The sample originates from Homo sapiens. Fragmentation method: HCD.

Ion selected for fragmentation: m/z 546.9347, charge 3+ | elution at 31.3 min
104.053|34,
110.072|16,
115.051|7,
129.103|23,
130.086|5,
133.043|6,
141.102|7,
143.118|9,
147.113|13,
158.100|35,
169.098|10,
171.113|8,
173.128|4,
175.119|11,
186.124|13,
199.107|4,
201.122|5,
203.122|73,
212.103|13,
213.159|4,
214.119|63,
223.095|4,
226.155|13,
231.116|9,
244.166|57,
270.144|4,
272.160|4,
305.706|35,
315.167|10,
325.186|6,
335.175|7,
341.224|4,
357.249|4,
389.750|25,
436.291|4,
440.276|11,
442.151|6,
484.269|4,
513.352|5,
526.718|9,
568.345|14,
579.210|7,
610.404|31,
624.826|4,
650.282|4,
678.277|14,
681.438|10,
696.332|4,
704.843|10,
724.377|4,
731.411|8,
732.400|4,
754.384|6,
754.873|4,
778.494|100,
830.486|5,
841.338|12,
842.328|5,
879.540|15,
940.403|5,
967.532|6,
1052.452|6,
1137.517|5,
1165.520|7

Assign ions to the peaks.
a2 = 203.12; y2 = 244.17; imm M = 104.05; y1-H2O = 129.10; imm H = 110.07; y5 = 568.35; y1 = 147.11; y2-H2O = 226.16; y12++ = 704.84; b2 = 231.12; y6 = 731.41; y8 = 967.53; internal-C(+57.02)SGH = 442.15; y13++ = 754.38; internal-PNL = 325.19; imm C(cam) = 133.04; y7 = 830.49; y1-NH3 = 130.09; y8++ = 484.27; y11++ = 624.83; y3 = 357.25; y12-NH3++ = 696.33

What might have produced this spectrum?
MVC(+57.02)SGHHVYPNLPK 99%

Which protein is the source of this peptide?
Flavin-containing monooxygenase 3 (FMO3, P31513), residues 144 to 157.

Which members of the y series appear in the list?
y1, y2, y3, y5, y6, y7, y8, y11, y12 and y13.

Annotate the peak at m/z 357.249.
m/z 357.249 is identified as y3, representing the last 3 residues (LPK), charge 1+.

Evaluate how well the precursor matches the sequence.
Theory gives m/z 546.9342; the error is then +1.0 ppm.